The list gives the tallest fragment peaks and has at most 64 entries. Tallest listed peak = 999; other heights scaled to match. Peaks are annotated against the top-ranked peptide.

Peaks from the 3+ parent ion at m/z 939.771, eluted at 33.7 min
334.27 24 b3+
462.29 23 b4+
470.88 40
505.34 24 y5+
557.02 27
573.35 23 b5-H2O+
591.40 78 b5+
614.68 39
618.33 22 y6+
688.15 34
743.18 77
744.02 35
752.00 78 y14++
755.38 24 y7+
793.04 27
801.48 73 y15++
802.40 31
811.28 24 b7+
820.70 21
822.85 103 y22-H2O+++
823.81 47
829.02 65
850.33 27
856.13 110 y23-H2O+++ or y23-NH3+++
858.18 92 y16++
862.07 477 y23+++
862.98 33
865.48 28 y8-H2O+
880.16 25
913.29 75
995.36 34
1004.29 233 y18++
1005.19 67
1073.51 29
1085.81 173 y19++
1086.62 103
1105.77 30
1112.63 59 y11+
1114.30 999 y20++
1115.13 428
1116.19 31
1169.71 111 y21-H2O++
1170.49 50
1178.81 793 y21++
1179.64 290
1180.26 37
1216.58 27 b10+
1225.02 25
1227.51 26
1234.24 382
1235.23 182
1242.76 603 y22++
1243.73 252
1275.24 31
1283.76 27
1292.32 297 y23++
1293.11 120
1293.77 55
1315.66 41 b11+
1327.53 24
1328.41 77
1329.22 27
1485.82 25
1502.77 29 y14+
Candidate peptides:
1) YAVQEGYEYLVQFDGDGQHLASEAK, 99%
Explained intensity: 61%
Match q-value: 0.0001
From protein: Glycosyltransferase 2-like domain-containing protein (B2M23_07295, A0AAC9QTI8)
Residues: 75-99

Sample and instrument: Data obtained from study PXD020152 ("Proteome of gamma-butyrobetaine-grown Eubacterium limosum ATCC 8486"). The sample was obtained from Eubacterium limosum. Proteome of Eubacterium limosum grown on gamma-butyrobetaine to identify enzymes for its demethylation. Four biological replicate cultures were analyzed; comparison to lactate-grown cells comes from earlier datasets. Conditions of this sample: strain: ATCC 8486; genome: CP019962.1; material: cells; treatment: gamma-butyrobetaine as growth substrate; dose: 50 mM; medium: defined anaerobic low salt medium. Protease for the digest: trypsin. MS instrument: Orbitrap Fusion. Expect fragment mass errors of up to 0.5 m/z.